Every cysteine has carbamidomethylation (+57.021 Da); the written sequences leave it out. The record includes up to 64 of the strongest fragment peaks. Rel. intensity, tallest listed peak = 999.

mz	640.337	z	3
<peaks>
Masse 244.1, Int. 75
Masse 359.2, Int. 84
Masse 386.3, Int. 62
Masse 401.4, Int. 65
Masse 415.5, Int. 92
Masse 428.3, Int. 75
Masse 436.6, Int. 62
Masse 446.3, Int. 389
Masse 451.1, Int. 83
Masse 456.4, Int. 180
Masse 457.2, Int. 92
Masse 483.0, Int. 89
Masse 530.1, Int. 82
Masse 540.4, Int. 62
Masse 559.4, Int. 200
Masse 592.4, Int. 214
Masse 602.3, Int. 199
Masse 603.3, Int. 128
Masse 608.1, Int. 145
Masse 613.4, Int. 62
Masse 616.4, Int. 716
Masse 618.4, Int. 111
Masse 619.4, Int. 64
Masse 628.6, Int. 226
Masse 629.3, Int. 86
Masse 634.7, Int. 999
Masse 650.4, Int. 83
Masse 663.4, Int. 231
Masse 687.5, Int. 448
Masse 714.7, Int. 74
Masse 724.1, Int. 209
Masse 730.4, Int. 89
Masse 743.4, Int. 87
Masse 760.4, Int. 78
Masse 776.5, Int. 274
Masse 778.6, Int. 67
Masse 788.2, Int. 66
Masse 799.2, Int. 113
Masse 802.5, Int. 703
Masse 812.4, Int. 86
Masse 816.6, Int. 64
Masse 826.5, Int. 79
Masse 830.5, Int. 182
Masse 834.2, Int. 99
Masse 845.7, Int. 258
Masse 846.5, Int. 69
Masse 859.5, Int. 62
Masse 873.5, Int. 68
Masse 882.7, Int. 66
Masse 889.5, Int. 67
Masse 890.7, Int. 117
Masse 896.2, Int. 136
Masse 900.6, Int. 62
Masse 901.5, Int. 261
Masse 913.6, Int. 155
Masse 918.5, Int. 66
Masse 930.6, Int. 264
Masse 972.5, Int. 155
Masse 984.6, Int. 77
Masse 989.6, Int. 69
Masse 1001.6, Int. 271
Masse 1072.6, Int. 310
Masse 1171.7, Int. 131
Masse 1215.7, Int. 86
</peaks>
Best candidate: QTDQFKVAAQDAGLSIAR, high
Modified residues: none
Elemental formula: C82H135N25O28
Calculated monoisotopic mass: 1917.9908 Da
Cleavages seen: 15 of 17
Neutral mass: 1917.989 Da
Stretches of unproven order: I16-R18
Matched peaks: 359.2 y3 | 446.3 y4 | 559.4 y5 | 616.4 y6 | 687.5 y7 | 802.5 y8 | 930.6 y9 | 1001.6 y10 | 1072.6 y11 | 1171.7 y12 | 650.4 y13²⁺ | 724.1 y14²⁺ | 483.0 y14³⁺ | 788.2 y15²⁺ | 845.7 y16²⁺ | 896.2 y17²⁺ | 918.5 b8 | 989.6 b9 | 428.3 y4-H2O | 984.6 y10-NH3 | 602.3 b5-H2O | 730.4 b6-H2O | 830.5 b7-NH3 | 901.5 b8-NH3 | 972.5 b9-NH3 | 634.7 prec-H2O³⁺

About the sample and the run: The sample: run type: fraction series; organism: Candidatus Nanohaloarchaeum antarcticus with Halorubrum lacusprofundi (enrichment co-culture); material: cells (whole cell protein extract); extract: SDS-PAGE gel slice, in-gel trypsin digest; fraction: gel slice 52-95 kDa. Protease for the digest: trypsin. The experiment used Orbitrap Fusion Lumos as its mass spectrometer. Expect fragment mass errors of up to 0.5 m/z.